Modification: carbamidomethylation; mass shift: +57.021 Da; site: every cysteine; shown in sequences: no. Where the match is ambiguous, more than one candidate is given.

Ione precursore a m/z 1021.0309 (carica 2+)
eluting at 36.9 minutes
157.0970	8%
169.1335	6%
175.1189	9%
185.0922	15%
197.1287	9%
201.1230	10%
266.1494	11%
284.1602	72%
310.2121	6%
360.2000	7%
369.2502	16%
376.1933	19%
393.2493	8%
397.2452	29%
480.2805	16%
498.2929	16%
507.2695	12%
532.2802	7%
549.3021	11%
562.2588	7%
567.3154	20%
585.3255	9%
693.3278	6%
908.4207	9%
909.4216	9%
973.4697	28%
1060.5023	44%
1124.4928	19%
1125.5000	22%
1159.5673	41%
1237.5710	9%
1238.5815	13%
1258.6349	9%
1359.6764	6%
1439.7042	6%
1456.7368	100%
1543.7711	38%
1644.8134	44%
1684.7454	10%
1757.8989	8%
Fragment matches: 157.0970 is a2; 169.1335 is int PV-CO; 175.1189 is y1; 185.0922 is b2; 197.1287 is int PV; 201.1230 is int TV; 266.1494 is b3-H2O; 284.1602 is b3; 310.2121 is int PVI; 369.2502 is a4; 376.1933 is y3; 397.2452 is b4; 480.2805 is b5-H2O; 498.2929 is b5; 562.2588 is y5; 567.3154 is b6-H2O; 585.3255 is b6; 973.4697 is y9; 1060.5023 is y10; 1159.5673 is y11; 1258.6349 is y12; 1359.6764 is y13; 1439.7042 is y14-NH3; 1456.7368 is y14; 1543.7711 is y15; 1644.8134 is y16; 1757.8989 is y17
Interpretation: SPVITSPTVVSPNSIADNSR
Posterior probability: 99%
Monoisotopic mass: 2040.0487 Da
Mass error: -0.7 ppm
Bond coverage: 13 of 19
Measured neutral mass: 2040.047 Da
Residues whose order the peaks leave open: S1-P2, P12-I15, A16-D17, N18-S19

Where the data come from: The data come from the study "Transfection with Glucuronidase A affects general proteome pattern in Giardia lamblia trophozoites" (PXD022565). The sample analysed here came from Giardia duodenalis assemblage B. Recorded for this sample: strain: WBC6; material: trophozoites; genotype: wild type (untransfected); medium: modified TYI-S-33. Proteins were subjected to digestion with trypsin. Instrument used: Q Exactive HF. Fragmentation used: HCD.